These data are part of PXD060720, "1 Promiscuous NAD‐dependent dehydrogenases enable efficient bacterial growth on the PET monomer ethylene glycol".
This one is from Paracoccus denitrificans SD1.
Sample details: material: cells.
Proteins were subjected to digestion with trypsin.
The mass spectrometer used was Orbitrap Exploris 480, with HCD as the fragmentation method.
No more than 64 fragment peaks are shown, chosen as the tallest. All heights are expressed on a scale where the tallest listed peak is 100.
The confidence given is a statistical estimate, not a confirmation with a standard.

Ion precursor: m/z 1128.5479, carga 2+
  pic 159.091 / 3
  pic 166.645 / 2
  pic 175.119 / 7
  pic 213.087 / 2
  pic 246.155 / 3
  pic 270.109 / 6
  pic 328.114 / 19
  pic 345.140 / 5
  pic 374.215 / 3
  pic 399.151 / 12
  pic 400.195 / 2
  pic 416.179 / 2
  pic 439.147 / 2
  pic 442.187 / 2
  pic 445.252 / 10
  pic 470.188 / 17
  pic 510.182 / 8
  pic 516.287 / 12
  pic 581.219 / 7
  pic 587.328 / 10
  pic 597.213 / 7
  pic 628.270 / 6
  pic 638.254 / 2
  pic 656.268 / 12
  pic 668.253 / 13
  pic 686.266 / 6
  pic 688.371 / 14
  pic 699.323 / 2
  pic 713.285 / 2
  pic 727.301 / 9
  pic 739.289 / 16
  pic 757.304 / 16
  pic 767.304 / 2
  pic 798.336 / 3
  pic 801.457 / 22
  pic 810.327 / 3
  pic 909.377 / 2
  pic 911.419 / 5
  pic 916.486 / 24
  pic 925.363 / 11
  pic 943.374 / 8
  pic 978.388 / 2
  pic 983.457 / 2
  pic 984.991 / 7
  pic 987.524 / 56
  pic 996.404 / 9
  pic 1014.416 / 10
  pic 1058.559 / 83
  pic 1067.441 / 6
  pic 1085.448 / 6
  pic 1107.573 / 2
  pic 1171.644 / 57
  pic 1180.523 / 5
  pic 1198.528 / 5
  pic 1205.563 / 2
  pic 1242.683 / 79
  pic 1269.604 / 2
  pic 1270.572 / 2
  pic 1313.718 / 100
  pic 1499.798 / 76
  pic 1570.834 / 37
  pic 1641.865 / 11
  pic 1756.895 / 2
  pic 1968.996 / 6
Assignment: GTEPDDAAWAALAADLTAAAQAR (99%)
PTMs: none | Elemental formula: C96H150N28O35 | Error: -0.3 ppm | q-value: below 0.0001 | Order not shown by the fragments: G1-E3, P4-D5
Labelled peaks:
  pic 159.091 / 3 <W immonium>
  pic 166.645 / 2 <n/a>
  pic 175.119 / 7 <y1+>
  pic 213.087 / 2 <PD internal>
  pic 246.155 / 3 <y2+>
  pic 270.109 / 6 <b3-H2O+>
  pic 328.114 / 19 <PDD internal>
  pic 345.140 / 5 <n/a>
  pic 374.215 / 3 <y3+>
  pic 399.151 / 12 <PDDA internal>
  pic 400.195 / 2 <AAWA internal>
  pic 416.179 / 2 <n/a>
  pic 439.147 / 2 <n/a>
  pic 442.187 / 2 <n/a>
  pic 445.252 / 10 <y4+>
  pic 470.188 / 17 <PDDAA internal>
  pic 510.182 / 8 <n/a>
  pic 516.287 / 12 <y5+>
  pic 581.219 / 7 <n/a>
  pic 587.328 / 10 <y6+>
  pic 597.213 / 7 <b6-H2O+>
  pic 628.270 / 6 <n/a>
  pic 638.254 / 2 <n/a>
  pic 656.268 / 12 <PDDAAW internal>
  pic 668.253 / 13 <b7-H2O+>
  pic 686.266 / 6 <b7+>
  pic 688.371 / 14 <y7+>
  pic 699.323 / 2 <n/a>
  pic 713.285 / 2 <n/a>
  pic 727.301 / 9 <n/a>
  pic 739.289 / 16 <b8-H2O+>
  pic 757.304 / 16 <b8+>
  pic 767.304 / 2 <n/a>
  pic 798.336 / 3 <n/a>
  pic 801.457 / 22 <y8+>
  pic 810.327 / 3 <n/a>
  pic 909.377 / 2 <n/a>
  pic 911.419 / 5 <n/a>
  pic 916.486 / 24 <y9+>
  pic 925.363 / 11 <b9-H2O+>
  pic 943.374 / 8 <b9+>
  pic 978.388 / 2 <n/a>
  pic 983.457 / 2 <n/a>
  pic 984.991 / 7 <y20++>
  pic 987.524 / 56 <y10+>
  pic 996.404 / 9 <b10-H2O+>
  pic 1014.416 / 10 <b10+>
  pic 1058.559 / 83 <y11+>
  pic 1067.441 / 6 <b11-H2O+>
  pic 1085.448 / 6 <b11+>
  pic 1107.573 / 2 <n/a>
  pic 1171.644 / 57 <y12+>
  pic 1180.523 / 5 <b12-H2O+>
  pic 1198.528 / 5 <b12+>
  pic 1205.563 / 2 <n/a>
  pic 1242.683 / 79 <y13+>
  pic 1269.604 / 2 <n/a>
  pic 1270.572 / 2 <n/a>
  pic 1313.718 / 100 <y14+>
  pic 1499.798 / 76 <y15+>
  pic 1570.834 / 37 <y16+>
  pic 1641.865 / 11 <y17+>
  pic 1756.895 / 2 <y18+>
  pic 1968.996 / 6 <y20+>